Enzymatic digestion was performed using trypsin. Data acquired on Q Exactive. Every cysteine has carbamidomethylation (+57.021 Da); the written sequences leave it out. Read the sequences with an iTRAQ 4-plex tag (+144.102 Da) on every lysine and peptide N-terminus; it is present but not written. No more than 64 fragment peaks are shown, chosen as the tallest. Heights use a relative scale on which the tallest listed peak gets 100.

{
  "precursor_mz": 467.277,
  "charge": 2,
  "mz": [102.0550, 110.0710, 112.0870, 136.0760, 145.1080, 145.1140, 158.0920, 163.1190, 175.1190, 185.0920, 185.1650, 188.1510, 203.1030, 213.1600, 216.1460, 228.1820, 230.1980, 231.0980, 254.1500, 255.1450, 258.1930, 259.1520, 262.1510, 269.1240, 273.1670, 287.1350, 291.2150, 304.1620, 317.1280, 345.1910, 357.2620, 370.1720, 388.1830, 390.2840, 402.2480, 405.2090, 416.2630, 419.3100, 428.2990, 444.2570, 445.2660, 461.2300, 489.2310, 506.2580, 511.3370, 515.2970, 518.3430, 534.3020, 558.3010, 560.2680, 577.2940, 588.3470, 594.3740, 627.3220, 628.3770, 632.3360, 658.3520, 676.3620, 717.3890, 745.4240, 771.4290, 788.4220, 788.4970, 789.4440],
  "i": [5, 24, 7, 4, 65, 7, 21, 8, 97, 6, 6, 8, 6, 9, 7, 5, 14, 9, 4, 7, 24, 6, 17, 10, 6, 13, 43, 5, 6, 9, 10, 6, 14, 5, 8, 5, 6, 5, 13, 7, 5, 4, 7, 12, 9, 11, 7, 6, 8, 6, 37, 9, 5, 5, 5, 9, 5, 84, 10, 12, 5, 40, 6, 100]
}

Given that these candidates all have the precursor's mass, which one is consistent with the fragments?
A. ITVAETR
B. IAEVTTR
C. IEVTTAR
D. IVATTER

D, which is IVATTER.

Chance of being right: 99%
Annotated peaks: 175.1190 (y1) | 304.1620 (y2) | 405.2090 (y3) | 506.2580 (y4) | 577.2940 (y5) | 676.3620 (y6) | 258.1930 (b1) | 357.2620 (b2) | 428.2990 (b3) | 158.0920 (y1-NH3) | 287.1350 (y2-NH3) | 388.1830 (y3-NH3) | 489.2310 (y4-NH3) | 560.2680 (y5-NH3) | 658.3520 (y6-H2O) | 511.3370 (b4-H2O) | 230.1980 (a1) | 102.0550 (Imm-E) | 112.0870 (Imm-R-NH3) | 145.1080 (cleaved tag)